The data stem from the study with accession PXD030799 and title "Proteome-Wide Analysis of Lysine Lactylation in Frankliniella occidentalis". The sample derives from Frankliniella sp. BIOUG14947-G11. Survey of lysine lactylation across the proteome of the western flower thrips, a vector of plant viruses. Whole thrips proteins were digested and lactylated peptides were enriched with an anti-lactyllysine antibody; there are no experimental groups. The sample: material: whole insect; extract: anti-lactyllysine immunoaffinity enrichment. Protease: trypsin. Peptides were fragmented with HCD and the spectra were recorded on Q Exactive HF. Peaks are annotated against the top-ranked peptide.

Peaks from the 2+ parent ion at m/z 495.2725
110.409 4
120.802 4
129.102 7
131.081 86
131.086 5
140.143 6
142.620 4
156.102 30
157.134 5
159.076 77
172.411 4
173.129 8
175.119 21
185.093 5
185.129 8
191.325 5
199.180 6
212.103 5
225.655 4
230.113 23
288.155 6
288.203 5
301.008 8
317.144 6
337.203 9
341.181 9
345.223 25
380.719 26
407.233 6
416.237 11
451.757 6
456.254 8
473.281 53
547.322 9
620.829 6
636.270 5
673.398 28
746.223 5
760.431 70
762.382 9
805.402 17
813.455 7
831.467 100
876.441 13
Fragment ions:
| m/z | ion |
|---|---|
| 131.08 | a2 |
| 159.08 | b2 |
| 175.12 | y1 |
| 212.10 | b3-H2O |
| 230.11 | b3 |
| 288.16 | internal-SK[Lactyl] |
| 288.20 | y2 |
| 317.14 | b4 |
| 337.20 | y5^2 |
| 345.22 | y3 |
| 380.72 | y6^2 |
| 407.23 | y7-H2O^2 |
| 416.24 | y7^2 |
| 451.76 | y8^2 |
| 456.25 | y4-NH3 |
| 473.28 | y4 |
| 673.40 | y5 |
| 760.43 | y6 |
| 813.46 | y7-H2O |
| 831.47 | y7 |
Call: SAASK[Lactyl]QGIR (prob. 90%)
Chemical formula: C40H72N14O15; Explained intensity: 76%